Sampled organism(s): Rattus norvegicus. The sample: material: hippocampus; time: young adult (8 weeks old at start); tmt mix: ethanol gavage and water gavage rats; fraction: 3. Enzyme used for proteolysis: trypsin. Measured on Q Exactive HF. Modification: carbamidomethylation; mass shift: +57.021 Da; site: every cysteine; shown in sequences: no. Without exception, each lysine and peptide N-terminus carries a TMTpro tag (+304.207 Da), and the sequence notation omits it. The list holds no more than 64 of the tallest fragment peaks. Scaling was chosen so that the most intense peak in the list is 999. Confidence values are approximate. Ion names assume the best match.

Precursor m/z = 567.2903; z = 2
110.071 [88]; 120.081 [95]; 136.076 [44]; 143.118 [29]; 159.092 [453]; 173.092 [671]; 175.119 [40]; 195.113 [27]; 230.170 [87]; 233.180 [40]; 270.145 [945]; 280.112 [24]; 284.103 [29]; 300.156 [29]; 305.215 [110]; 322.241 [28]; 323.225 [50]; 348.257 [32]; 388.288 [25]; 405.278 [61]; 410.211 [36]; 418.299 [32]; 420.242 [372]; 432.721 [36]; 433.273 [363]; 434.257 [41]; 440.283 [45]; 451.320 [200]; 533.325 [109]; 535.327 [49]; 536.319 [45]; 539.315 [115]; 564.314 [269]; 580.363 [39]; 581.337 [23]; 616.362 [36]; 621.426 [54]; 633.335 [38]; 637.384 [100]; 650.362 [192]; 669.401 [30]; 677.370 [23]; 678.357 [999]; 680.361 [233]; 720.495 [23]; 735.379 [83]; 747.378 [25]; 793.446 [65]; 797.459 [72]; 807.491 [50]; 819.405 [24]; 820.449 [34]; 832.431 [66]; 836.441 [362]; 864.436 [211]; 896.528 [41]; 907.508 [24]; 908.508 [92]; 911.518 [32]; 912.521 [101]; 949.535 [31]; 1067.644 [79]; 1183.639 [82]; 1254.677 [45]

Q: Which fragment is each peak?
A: 173.092 [y2 +PG]; 270.145 [y3 +P]; 433.273 [b1 +Q]; 564.314 [b2 +M]; 678.357 [b3 +N]; 864.436 [b4 +W]; 405.278 [a1]; 536.319 [a2]; 650.362 [a3]; 836.441 [a4]; 195.113 [int. PP]; 159.092 [W immonium]; 305.215 [whole tag]

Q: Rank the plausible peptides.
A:
1. QMNWPPG: probable

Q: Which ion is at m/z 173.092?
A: The peak at m/z 173.092 comes from y2, that is, the last 2 residues (PG), charge 1+.

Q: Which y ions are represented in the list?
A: y2 and y3.

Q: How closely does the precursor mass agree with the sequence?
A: That is an error of 0.0 ppm, since the calculated m/z is 567.2903.

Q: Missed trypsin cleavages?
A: The peptide contains none.